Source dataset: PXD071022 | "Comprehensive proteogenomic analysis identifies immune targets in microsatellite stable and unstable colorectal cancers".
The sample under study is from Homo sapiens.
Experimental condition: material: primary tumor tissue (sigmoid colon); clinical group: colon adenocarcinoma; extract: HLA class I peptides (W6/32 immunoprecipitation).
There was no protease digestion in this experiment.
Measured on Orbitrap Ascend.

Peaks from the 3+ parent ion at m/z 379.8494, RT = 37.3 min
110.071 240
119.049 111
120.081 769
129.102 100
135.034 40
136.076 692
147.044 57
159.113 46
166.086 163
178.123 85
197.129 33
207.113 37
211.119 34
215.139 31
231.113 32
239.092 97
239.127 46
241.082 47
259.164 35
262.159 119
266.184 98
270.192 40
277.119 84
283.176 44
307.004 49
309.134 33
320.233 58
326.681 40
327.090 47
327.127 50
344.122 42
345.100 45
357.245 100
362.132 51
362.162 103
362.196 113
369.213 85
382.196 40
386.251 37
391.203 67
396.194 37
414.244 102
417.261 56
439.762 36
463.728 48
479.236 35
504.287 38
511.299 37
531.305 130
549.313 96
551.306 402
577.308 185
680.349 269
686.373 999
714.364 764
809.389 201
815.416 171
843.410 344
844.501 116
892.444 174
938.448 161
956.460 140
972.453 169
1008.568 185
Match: YARSVHEEF
Probability: 0.99
Close rivals: nothing close
Chemical formula: C51H72N14O16 | Precursor error: +1.1 ppm | Share of listed intensity explained: 56% | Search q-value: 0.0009 | Order not shown by the fragments: Y1-V5
Labelled peaks: 110.07 imm H, 120.08 imm F, 136.08 imm Y, 166.09 y1, 207.11 a2, 231.11 b4-NH3^2+, 277.12 y2-H2O, 414.24 internal ARSV, 549.31 a5, 577.31 b5, 686.37 a6, 714.36 b6, 815.42 a7, 843.41 b7, 956.46 y8-H2O, 972.45 b8